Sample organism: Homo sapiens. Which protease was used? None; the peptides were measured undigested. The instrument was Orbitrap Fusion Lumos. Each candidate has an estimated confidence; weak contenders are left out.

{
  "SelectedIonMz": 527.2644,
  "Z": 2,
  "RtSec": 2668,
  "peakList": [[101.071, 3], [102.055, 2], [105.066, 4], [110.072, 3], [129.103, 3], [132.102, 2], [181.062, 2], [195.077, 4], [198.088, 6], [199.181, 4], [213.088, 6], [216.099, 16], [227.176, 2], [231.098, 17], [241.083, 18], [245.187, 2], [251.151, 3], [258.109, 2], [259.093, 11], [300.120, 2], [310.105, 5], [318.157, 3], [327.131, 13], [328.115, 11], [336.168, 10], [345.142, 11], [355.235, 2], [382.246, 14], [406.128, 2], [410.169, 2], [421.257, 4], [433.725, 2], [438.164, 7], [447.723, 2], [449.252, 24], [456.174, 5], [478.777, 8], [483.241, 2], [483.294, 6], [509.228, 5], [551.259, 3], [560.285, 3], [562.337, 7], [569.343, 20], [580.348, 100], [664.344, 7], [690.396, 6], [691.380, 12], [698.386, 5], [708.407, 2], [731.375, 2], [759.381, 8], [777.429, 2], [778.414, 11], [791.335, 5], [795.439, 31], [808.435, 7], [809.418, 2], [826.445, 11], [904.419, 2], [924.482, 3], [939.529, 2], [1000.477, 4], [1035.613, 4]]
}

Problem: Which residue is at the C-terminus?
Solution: Leucine or isoleucine, symbol L/I.

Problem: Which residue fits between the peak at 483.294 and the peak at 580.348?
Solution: Peak-to-peak difference 97.054; matches proline (P), residue mass 97.053.

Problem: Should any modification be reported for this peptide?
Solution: No, there is none to report.

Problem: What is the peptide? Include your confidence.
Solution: EESQPTHLI (prob. 99%)

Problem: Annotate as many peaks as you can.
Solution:
| m/z | ion |
|---|---|
| 101.071 | imm(Q) |
| 102.055 | a1 |
| 110.072 | imm(H) |
| 132.102 | y1 |
| 198.088 | internal-SQ-H2O |
| 216.099 | internal-SQ |
| 227.176 | y2-H2O |
| 231.098 | a2 |
| 241.083 | b2-H2O |
| 245.187 | y2 |
| 251.151 | internal-HL |
| 259.093 | b2 |
| 318.157 | internal-PTH-H2O |
| 327.131 | internal-ESQ-H2O |
| 328.115 | b3-H2O |
| 336.168 | internal-PTH |
| 345.142 | internal-ESQ |
| 382.246 | y3 |
| 449.252 | internal-PTHL |
| 456.174 | b4-H2O |
| 483.294 | y4 |
| 562.337 | y5-H2O |
| 580.348 | y5 |
| 690.396 | y6-H2O |
| 691.380 | y6-NH3 |
| 708.407 | y6 |
| 777.429 | y7-H2O |
| 778.414 | y7-NH3 |
| 791.335 | b7-H2O |
| 795.439 | y7 |
| 904.419 | b8-H2O |
| 924.482 | y8 |